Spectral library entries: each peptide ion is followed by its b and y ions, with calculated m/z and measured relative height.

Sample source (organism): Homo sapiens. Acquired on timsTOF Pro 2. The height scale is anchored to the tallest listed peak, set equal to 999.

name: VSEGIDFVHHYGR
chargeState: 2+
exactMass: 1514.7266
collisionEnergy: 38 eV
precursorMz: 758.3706
mzs: [373.172,395.204,486.256,532.263,601.283,669.322,768.390,847.420,915.458,984.479,1030.485,1121.537,1143.569,1200.591,1329.633]
intensities: [999,627,627,521,468,457,234,276,138,223,276,308,106,213,159]
annotation: ["b_4","y_3","b_5","y_4","b_6","y_5","y_6","b_8","y_7","b_9","y_8","b_10","y_9","y_10","y_11"]

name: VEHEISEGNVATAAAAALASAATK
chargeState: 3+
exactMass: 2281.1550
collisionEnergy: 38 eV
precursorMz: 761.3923
mzs: [248.160,319.198,331.198,348.172,366.177,366.716,390.235,412.693,477.267,495.220,498.225,547.759,548.304,559.314,583.278,608.304,633.802,661.388,669.320,695.336,704.839,732.425,740.357,775.876,803.462,811.394,824.378,867.936,874.499,881.400,903.455,945.536,995.443,1016.573,1094.511,1117.621,1165.548,1408.670]
intensities: [983,89,508,234,210,459,362,475,693,242,693,999,411,419,685,983,218,532,459,475,749,524,467,290,685,169,459,322,693,322,274,379,282,177,185,419,403,185]
annotation: ["y_2","y_3","y_7^2","b_6^2","b_3","y_8^2","y_4","b_7^2","y_5","b_4","b_9^2","b_10^2","y_6","y_13^2","b_11^2","b_5","b_12^2","y_7","b_13^2","b_6","b_14^2","y_8","b_15^2","b_16^2","y_9","b_17^2","b_7","b_18^2","y_10","b_8","b_19^2","y_11","b_9","y_12","b_10","y_13","b_11","b_14"]

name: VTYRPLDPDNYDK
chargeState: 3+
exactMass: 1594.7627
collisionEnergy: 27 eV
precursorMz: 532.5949
mzs: [262.140,376.167,423.229,425.203,433.680,520.288,539.246,616.799,654.273,698.331,730.425,748.854,751.326,845.452,866.353]
intensities: [207,370,560,181,327,258,86,241,267,715,422,999,172,336,525]
annotation: ["y_2","y_6^2","b_7^2","y_3","y_7^2","b_4","y_4","y_10^2","y_5","y_11^2","b_6","y_12^2","y_6","b_7","y_7"]

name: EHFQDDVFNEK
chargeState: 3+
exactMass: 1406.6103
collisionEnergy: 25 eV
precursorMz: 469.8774
mzs: [267.109,276.155,386.648,390.198,414.177,537.267,542.236,636.335,657.263,751.362,772.290,871.358]
intensities: [390,914,863,542,880,999,220,339,813,677,542,440]
annotation: ["b_2","y_2","b_6^2","y_3","b_3","y_4","b_4","y_5","b_5","y_6","b_6","b_7"]